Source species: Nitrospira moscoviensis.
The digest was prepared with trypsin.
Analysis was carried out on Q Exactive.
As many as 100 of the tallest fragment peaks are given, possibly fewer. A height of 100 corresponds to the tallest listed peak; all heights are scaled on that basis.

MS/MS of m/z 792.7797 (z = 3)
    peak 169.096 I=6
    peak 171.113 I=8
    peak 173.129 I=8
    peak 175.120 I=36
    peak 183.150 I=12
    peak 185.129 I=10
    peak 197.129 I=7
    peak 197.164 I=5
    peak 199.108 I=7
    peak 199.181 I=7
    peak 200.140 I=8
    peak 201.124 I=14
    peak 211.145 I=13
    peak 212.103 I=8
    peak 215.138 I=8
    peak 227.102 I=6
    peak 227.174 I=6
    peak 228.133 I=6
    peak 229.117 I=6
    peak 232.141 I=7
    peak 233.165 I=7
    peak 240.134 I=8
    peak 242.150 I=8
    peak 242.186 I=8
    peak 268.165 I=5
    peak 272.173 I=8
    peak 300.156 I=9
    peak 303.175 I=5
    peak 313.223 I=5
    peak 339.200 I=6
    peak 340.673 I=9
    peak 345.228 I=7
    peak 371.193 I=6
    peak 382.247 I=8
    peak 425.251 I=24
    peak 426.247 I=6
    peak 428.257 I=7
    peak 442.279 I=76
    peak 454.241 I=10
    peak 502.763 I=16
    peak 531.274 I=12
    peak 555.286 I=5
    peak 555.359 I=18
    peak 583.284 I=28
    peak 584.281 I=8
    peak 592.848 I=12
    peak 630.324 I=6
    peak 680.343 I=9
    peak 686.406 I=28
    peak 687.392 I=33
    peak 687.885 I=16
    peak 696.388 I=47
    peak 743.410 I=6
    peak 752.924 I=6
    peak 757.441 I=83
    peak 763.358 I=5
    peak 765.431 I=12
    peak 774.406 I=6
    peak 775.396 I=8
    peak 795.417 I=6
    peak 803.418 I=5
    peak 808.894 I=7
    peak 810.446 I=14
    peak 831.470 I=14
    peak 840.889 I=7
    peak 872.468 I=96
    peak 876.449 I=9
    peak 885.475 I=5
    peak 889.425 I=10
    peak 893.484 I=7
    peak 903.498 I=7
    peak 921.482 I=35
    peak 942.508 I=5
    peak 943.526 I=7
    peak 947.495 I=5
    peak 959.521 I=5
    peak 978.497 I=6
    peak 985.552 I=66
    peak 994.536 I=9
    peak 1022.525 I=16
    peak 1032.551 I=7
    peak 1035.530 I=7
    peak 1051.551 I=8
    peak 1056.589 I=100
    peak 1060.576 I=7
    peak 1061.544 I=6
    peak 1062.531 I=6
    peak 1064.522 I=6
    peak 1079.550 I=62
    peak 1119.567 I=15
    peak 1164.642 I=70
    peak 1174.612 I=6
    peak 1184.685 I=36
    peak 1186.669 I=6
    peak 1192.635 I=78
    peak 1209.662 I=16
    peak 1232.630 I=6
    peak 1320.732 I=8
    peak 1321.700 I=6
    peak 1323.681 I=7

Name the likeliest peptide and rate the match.
[Gln->pyro-Glu]-QSVREPLQTGIKAIDAMIPIGR - confident, 99%

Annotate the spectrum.
int(GI)	171.113
y1	175.120
int(PL-CO)	183.150
int(AI)	185.129
int(EP-CO)	199.108
int(KA)	200.140
int(ID-CO)	201.124
int(PL)	211.145
int(EP)	227.102
int(ID)	229.117
y2	232.141
int(LQ)	242.150
int(IK)	242.186
int(PIG)	268.165
int(AID)	300.156
int(IKA)	313.223
b6(2+)	340.673
y3	345.228
int(AIDA)	371.193
y4-NH3	425.251
a4	426.247
y4	442.279
b4	454.241
b9-H2O(2+)	502.763
b10-H2O(2+)	531.274
y5	555.359
b5	583.284
y11(2+)	592.848
b6	680.343
y6	686.406
b13(2+)	696.388
b14(2+)	752.924
y7	757.441
b15(2+)	810.446
y8	872.468
a8	893.484
b8	921.482
y9	985.552
a9	994.536
b9	1022.525
a10	1051.551
y10	1056.589
b10-H2O	1061.544
b10-NH3	1062.531
b10	1079.550
a11	1164.642
y11	1184.685
b11	1192.635
b12	1320.732

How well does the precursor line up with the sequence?
Theoretical m/z 792.7738; mass error +7.5 ppm.

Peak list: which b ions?
b4, b5, b6, b8, b9, b10, b11, b12, b13, b14 and b15.